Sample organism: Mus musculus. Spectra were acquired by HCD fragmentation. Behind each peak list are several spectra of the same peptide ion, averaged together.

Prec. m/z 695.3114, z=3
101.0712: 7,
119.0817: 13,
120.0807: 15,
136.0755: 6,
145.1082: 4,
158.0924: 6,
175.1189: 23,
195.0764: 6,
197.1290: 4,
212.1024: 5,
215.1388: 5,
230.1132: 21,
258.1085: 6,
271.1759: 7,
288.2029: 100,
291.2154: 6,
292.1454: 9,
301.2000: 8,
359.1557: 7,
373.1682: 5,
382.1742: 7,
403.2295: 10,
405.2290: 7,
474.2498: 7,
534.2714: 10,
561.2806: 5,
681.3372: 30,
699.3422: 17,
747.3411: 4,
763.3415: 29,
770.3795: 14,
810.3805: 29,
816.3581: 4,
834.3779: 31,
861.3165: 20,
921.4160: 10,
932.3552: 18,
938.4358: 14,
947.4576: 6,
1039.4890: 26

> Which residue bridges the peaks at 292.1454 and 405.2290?
Measured gap 113.0836 versus residue mass 113.0841: a match to leucine or isoleucine (L/I).

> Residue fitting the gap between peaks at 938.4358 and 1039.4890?
Peak-to-peak difference 101.0532; matches threonine (T), residue mass 101.0477.

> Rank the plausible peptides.
(itraq4)-M(ox)IS(ph)SSDAITQEFMDLR, probable, 85% / (itraq4)-M(ox)ISS(ph)SDAITQEFMDLR, unlikely, 10%
Localization is not certain.

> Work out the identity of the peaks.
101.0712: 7 immonium Q,
119.0817: 13 none,
120.0807: 15 immonium F,
136.0755: 6 none,
145.1082: 4 intact tag,
158.0924: 6 y(1)-NH3,
175.1189: 23 y(1),
195.0764: 6 none,
197.1290: 4 internal-IT-H2O,
212.1024: 5 internal-TQ-H2O,
215.1388: 5 internal-IT,
230.1132: 21 internal-TQ,
258.1085: 6 internal-QE,
271.1759: 7 y(2)-NH3,
288.2029: 100 y(2),
291.2154: 6 none,
292.1454: 9 b(1),
301.2000: 8 none,
359.1557: 7 internal-TQE,
373.1682: 5 none,
382.1742: 7 none,
403.2295: 10 y(3),
405.2290: 7 b(2),
474.2498: 7 b(3)-H3PO4,
534.2714: 10 y(4),
561.2806: 5 b(4)-H3PO4,
681.3372: 30 y(5),
699.3422: 17 none,
747.3411: 4 none,
763.3415: 29 b(6)-H3PO4,
770.3795: 14 none,
810.3805: 29 y(6),
816.3581: 4 none,
834.3779: 31 b(7)-H3PO4,
861.3165: 20 b(6),
921.4160: 10 y(7)-NH3,
932.3552: 18 b(7),
938.4358: 14 y(7),
947.4576: 6 b(8)-H3PO4,
1039.4890: 26 y(8)

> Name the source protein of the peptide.
Microtubule-actin cross-linking factor 1, isoforms 1/2/3/4 (Macf1, Q9QXZ0), residues 1374 to 1389.